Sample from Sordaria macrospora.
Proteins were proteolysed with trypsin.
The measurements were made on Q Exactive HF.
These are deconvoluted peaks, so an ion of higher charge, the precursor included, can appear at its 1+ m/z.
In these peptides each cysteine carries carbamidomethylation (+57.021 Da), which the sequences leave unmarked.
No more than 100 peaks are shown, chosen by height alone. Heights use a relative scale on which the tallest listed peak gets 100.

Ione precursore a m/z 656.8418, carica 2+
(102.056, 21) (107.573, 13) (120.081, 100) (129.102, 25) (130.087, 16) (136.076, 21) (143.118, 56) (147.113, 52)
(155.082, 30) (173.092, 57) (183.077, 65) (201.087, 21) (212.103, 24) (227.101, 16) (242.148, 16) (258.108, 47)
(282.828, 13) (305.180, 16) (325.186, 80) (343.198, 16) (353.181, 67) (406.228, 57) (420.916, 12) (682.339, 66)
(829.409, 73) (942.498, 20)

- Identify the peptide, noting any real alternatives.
  EAGLLFFETSAK 0.99

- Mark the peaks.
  [(147.11, "y1"), (305.18, "y3"), (406.23, "y4"), (682.34, "y6"), (829.41, "y7"), (942.50, "y8"), (201.09, "b2"), (258.11, "b3"), (129.10, "y1-18"), (130.09, "y1-17"), (183.08, "b2-18"), (353.18, "b4-18"), (102.06, "a1"), (173.09, "a2"), (242.15, "internal AGL"), (120.08, "imm(F)")]

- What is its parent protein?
  GTP-binding protein ypt5 (SMACR_01582, A0A8S9A339), residues 158 to 169.

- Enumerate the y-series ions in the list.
  y1, y3, y4, y6, y7 and y8.

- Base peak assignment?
  m/z 120.081 is due to imm(F), that is, the immonium ion of phenylalanine.

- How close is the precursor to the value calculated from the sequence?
  Theoretical m/z 656.8428; mass error -1.5 ppm.